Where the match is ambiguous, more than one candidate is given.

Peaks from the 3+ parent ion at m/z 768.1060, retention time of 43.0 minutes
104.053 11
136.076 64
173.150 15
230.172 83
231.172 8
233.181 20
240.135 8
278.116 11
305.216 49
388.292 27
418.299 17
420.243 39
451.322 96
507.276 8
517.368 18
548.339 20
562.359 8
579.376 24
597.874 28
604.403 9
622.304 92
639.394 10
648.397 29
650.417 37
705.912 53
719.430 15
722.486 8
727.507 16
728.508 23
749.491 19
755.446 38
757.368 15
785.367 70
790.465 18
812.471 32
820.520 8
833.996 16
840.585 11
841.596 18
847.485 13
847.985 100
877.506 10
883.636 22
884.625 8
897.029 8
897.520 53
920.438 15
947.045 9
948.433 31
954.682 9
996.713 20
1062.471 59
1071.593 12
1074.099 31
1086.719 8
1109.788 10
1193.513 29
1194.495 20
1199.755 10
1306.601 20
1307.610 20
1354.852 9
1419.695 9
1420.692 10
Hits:
1. [TMTpro]-DSDYYNMLLK[TMTpro]K[TMTpro], 0.99
Theoretical neutral mass: 2301.2860 Da
Mass error: +4.4 ppm
Matched intensity: 42%
Protein: AP-2 complex subunit beta (Ap2b1, Q9DBG3)
Protein positions: 273-283
Organism: Mus musculus
Neutral mass: 2301.296 Da
Residues whose order the peaks leave open: none
Peak labels: 104.053 imm(M); 136.076 imm(Y); 305.216 cleaved tag; 420.243 b1; 451.322 y1; 507.276 b2; 622.304 b3; 757.368 a4; 785.367 b4; 883.636 y2; 920.438 a5; 948.433 b5; 996.713 y3; 1062.471 b6; 1109.788 y4; 1193.513 b7; 1306.601 b8; 1307.610 b8 iso1; 1419.695 b9; 1420.692 b9 iso1

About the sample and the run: This one is from Mus musculus. Conditions of this sample: material: medial prefrontal cortex. The protein sample was treated with trypsin for digestion. Run on Orbitrap Fusion Lumos.